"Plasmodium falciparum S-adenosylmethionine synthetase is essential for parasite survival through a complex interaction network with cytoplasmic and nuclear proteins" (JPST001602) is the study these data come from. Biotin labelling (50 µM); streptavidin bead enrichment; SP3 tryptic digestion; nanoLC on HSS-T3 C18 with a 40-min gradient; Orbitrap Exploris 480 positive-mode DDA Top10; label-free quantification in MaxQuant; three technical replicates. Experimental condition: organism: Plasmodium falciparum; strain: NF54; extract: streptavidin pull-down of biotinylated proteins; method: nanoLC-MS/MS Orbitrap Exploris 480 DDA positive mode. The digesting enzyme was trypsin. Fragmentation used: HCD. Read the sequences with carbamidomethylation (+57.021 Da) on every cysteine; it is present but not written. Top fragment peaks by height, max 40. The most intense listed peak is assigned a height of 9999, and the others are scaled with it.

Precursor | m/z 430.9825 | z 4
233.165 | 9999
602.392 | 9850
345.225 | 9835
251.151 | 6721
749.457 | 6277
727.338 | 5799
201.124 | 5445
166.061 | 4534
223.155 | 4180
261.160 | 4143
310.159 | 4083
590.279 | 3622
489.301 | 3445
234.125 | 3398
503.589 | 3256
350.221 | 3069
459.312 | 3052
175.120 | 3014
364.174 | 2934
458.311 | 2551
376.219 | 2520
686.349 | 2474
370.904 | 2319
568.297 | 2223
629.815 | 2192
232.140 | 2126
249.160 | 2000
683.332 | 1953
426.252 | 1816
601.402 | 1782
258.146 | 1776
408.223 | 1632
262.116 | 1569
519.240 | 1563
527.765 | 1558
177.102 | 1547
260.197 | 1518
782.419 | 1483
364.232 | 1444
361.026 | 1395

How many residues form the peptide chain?
15 residues in total.

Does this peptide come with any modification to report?
No modification to report.

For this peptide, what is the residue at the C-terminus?
K = lysine.

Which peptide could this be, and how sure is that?
VIHIGFDVIHAENEK
Est. probability: 99%

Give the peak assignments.
y2-H2O 258.146
b3 350.221
y6++ 364.174
y13+++ 503.589
y4 519.240
y9++ 527.765
y5 590.279
y11++ 629.815
y12++ 686.349
y6 727.338
b7 782.419
Further peaks fit a co-eluting peptide: IFLLTQK (2+, m/z 431.77): b2 261.160, y3 376.219, y4 489.301, y5 602.392, y6 749.457